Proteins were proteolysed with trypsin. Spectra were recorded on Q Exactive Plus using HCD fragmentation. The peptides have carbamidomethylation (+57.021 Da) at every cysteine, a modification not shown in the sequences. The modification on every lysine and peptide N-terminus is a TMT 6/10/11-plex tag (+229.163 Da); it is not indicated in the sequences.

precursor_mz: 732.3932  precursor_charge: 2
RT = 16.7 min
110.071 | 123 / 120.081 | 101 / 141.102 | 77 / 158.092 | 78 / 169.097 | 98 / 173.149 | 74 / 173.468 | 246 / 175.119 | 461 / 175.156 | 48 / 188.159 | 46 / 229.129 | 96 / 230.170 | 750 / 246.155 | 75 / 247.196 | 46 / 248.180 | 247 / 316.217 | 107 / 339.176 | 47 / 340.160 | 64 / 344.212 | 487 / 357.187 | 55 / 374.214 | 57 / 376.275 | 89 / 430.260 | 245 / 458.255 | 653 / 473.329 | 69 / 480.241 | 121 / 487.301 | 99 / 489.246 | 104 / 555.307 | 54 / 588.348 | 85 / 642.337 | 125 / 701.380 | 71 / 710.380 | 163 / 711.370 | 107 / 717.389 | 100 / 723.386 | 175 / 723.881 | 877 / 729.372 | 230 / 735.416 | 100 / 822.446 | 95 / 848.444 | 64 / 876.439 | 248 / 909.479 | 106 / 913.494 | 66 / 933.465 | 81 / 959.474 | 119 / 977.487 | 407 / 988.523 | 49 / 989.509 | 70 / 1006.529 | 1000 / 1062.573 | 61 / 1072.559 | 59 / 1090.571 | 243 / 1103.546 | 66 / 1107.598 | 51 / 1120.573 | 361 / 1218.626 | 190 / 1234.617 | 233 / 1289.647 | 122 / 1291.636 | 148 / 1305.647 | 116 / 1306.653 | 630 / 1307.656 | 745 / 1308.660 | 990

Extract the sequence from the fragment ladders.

Precursor m/z 732.3932 at 2+ works out to 1462.772 Da neutral mass.

y series read C-terminus first; origin at water plus a proton (19.018):
y1 175.119: +156.101 = R
y2 246.155: +71.036 = A
y3 374.214: +128.059 = Q
y4 487.301: +113.087 = L/I
y5 588.348: +101.047 = T
y6 735.416: +147.068 = F
y7 822.446: +87.030 = S
y8 909.479: +87.033 = S
y9 1006.529: +97.050 = P
y10 1120.573: +114.044 = N
Interval from the last y ion to the full peptide (MH+): 343.21 = N with the terminal +229.16

Series: b; read from: N-terminus; start: a proton (1.007):
b1 344.212: +343.205 = N with the terminal +229.16
b2 458.255: +114.043 = N
b3 555.307: +97.052 = P
b4 642.337: +87.030 = S
b5 729.372: +87.035 = S
b6 876.439: +147.067 = F
b7 977.487: +101.048 = T
b8 1090.571: +113.084 = L/I
b9 1218.626: +128.055 = Q
From the final b ion to the whole peptide (MH+ minus water): 227.14 = a gap that may be A + R, or L/I + N, or Q + V (this step gives no order)

The spectrum is assigned to NNPSSFTLQAR, calculated mass 1462.773 Da. Caveat: nothing in these steps tells L from I.

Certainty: firm
Ion assignments: 1006.529 y9 | 723.881 p-NH3^2+ | 230.170 cleaved tag | 458.255 b2 | 344.212 b1 | 175.119 y1 | 977.487 b7 | 1120.573 y10 | 876.439 b6 | 430.260 a2 | 1090.571 b8 | 729.372 b5 | 1218.626 b9 | 723.386 p-H2O^2+ | 642.337 b4 | 959.474 b7-H2O | 316.217 a1 | 909.479 y8 | 120.081 imm F | 735.416 y6 | 487.301 y4 | 229.129 y2-NH3 | 822.446 y7 | 588.348 y5 | 158.092 y1-NH3 | 246.155 y2 | 701.380 a5 | 989.509 y9-NH3 | 1103.546 y10-NH3 | 848.444 a6 | 1062.573 a8 | 1072.559 b8-H2O | 374.214 y3 | 357.187 y3-NH3 | 555.307 b3 | 988.523 y9-H2O